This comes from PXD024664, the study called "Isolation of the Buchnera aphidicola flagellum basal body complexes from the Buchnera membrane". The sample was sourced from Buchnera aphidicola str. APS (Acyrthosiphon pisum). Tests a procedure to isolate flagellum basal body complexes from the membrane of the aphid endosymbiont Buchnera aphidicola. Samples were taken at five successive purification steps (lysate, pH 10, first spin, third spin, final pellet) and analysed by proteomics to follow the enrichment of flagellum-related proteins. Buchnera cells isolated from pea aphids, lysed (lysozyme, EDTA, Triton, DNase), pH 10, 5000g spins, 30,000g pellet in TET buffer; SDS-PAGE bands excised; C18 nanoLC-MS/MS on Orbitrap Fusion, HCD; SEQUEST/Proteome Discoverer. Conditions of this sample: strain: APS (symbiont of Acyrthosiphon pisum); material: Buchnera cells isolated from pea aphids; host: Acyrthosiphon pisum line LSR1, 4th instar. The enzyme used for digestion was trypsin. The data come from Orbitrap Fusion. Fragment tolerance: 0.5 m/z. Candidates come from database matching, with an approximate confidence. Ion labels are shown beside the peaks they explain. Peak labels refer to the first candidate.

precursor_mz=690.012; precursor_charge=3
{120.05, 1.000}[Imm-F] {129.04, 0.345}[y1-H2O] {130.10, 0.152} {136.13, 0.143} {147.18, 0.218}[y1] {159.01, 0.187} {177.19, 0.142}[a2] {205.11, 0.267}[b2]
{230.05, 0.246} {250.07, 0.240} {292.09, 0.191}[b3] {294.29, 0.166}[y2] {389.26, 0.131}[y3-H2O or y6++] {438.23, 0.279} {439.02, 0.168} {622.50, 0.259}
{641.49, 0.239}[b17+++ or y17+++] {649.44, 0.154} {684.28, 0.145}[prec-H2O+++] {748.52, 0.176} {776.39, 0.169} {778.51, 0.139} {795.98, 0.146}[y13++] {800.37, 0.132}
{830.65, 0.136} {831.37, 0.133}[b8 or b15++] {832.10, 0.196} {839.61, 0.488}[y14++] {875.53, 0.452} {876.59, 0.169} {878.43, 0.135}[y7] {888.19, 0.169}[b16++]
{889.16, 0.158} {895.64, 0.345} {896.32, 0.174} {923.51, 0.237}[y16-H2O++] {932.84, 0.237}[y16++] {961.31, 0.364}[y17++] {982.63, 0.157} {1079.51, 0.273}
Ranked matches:
1. FGSVSDHTTEETLKELFK (confident, 99%)
PTMs: none; Molecular formula: C92H142N22O32; Monoisotopic mass: 2067.0161 Da; Matched intensity: 51%; Bonds covered: 8 of 17; Protein match: Threonine synthase (thrC, P57289); Location: 330-347; Precursor neutral mass: 2067.014 Da